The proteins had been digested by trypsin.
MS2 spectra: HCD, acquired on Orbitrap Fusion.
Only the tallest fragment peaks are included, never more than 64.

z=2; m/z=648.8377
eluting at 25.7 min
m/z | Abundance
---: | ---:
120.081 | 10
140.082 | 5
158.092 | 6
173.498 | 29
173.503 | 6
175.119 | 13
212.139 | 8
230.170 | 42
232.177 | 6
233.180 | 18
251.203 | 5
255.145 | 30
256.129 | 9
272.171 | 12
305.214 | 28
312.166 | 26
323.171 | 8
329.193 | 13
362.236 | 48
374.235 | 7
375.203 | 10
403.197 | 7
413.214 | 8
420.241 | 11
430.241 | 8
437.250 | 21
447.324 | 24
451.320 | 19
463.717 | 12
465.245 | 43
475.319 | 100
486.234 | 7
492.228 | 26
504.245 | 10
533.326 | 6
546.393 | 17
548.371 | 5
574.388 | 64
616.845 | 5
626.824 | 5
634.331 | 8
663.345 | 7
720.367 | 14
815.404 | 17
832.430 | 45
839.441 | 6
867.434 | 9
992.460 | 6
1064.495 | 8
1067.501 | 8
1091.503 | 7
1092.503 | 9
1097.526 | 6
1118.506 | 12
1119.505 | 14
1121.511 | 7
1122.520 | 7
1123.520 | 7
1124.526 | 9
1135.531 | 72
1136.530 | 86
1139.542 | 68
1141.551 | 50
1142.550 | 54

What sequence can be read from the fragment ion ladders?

Precursor: m/z 648.8377; charge: 2+; neutral mass: 1295.661 Da.

y ladder from the C-terminus, baseline water + proton = 19.018:
y1 175.119: +156.101 = R
y2 272.171: +97.052 = P
y3 329.193: +57.022 = G
y4 430.241: +101.048 = T
y6 634.331: +204.090 = a gap that fits F + G (order open)
y8 832.430: +198.099 = a gap that fits P + T (order open)
Gap from the last y ion to MH+: 464.24 = C(+57.02) with the terminal +304.21

b series from the N-terminal end, starting value H+ (1.007):
b1 465.245: +464.238 = C(+57.02) with the terminal +304.21
b3 663.345: +198.100 = a gap that fits P + T (order open)
b4 720.367: +57.022 = G
b5 867.434: +147.067 = F

That gives [+304.2071]-C[+57.0215][198.100 Da]GFTGPR; these steps do not settle the rest.

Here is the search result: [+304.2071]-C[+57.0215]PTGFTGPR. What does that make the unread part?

The gap of 198.100 is PT, calculated 198.100.
Calculated mass 1295.662 Da; observed 1295.661 Da.

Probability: 0.99
Peak annotations: {"imm F": 120.081, "y(1)-NH3": 158.092, "y(1)": 175.119, "y(2)-NH3": 255.145, "int PTG": 256.129, "y(2)": 272.171, "cleaved tag": 305.214, "y(3)-NH3": 312.166, "y(3)": 329.193, "int PTGF": 403.197, "y(4)-NH3": 413.214, "y(4)": 430.241, "a(1)": 437.250, "b(1)": 465.245, "int PTGFT": 504.245, "y(6)": 634.331, "b(3)": 663.345, "b(4)": 720.367, "y(8)-NH3": 815.404, "y(8)": 832.430, "a(5)": 839.441, "b(5)": 867.434}